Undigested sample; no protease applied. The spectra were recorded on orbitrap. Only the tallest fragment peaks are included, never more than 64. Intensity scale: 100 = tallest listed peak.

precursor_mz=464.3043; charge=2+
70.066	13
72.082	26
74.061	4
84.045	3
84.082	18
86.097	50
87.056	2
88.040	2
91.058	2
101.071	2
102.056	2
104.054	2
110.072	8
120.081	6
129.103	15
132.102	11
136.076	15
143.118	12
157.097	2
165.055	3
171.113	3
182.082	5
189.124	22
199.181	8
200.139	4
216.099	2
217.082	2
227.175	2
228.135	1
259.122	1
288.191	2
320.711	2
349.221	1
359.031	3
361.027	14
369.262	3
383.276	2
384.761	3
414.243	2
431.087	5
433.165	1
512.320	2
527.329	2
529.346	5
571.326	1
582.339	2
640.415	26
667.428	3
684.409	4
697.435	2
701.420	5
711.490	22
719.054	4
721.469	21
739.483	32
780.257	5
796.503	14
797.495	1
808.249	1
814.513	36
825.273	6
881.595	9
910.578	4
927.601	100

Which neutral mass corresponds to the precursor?
926.594 Da, calculated as (m/z − 1.00728) × 2.

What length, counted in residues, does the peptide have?
Residue count: 8.

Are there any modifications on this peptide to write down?
No.

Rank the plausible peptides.
LLREKVGL (99%)

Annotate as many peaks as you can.
  72.082 imm. V
  84.045 imm. E-18
  84.082 imm. K-17
  86.097 imm. L/I
  102.056 imm. E
  129.103 int. VG-28
  132.102 y1
  157.097 int. VG
  171.113 y2-18
  189.124 y2
  199.181 a2
  227.175 b2
  288.191 y3
  320.711 b5^2+
  383.276 b3
  414.243 int. REK
  512.320 b4
  527.329 int. LREK
  640.415 b5
  684.409 y6-17
  711.490 a6
  721.469 b6-18
  739.483 b6
  796.503 b7
  797.495 y7-17
  814.513 y7
  927.601 parent

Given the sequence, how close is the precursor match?
The calculated value is m/z 464.3029, and the resulting error is +3.0 ppm.

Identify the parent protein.
Rho guanine nucleotide exchange factor 2 (ARHGEF2, Q92974), residues 607 to 614.

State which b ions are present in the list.
b2, b3, b4, b5, b6 and b7.

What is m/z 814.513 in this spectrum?
m/z 814.513, ion y7, the last 7 residues (LREKVGL), charge 1+.